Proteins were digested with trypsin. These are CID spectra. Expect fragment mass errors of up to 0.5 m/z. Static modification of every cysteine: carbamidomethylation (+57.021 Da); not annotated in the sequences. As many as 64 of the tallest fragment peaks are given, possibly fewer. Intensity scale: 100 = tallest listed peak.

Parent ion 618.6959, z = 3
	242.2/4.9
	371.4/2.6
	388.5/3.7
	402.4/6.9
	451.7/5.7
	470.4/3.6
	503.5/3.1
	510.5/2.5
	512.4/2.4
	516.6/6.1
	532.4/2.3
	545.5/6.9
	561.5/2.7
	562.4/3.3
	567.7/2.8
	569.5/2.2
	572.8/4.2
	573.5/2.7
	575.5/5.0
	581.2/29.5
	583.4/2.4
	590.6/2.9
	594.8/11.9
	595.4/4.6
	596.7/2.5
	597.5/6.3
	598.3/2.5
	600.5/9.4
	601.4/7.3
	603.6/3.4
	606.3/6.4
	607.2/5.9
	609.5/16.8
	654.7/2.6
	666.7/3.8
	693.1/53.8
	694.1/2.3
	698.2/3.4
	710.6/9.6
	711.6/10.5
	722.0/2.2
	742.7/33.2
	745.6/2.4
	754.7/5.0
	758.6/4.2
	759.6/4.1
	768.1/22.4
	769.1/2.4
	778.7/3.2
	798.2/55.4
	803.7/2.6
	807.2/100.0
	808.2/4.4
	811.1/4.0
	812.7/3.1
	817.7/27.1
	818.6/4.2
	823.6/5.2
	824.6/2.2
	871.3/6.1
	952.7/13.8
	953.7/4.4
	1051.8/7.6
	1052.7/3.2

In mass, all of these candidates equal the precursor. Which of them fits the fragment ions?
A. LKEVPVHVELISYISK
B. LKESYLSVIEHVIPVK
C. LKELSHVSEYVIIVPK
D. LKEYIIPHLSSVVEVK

Option A, LKEVPVHVELISYISK.

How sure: firm
Fragment ions: 371.4 [b(3)+]; 470.4 [b(4)+]; 510.5 [y(4)+]; 516.6 [b(9)++]; 581.2 [y(15)+++]; 594.8 [y(10)++]; 597.5 [y(5)+]; 666.7 [b(6)+]; 693.1 [y(12)++]; 710.6 [y(6)+]; 742.7 [y(13)++]; 754.7 [b(13)++]; 798.2 [y(14)-H2O++]; 803.7 [b(7)+]; 807.2 [y(14)++]; 811.1 [b(14)++]; 823.6 [y(7)+]; 824.6 [y(7)+ M+1]; 952.7 [y(8)+]; 953.7 [y(8)+ M+1]; 1051.8 [y(9)+]; 1052.7 [y(9)+ M+1]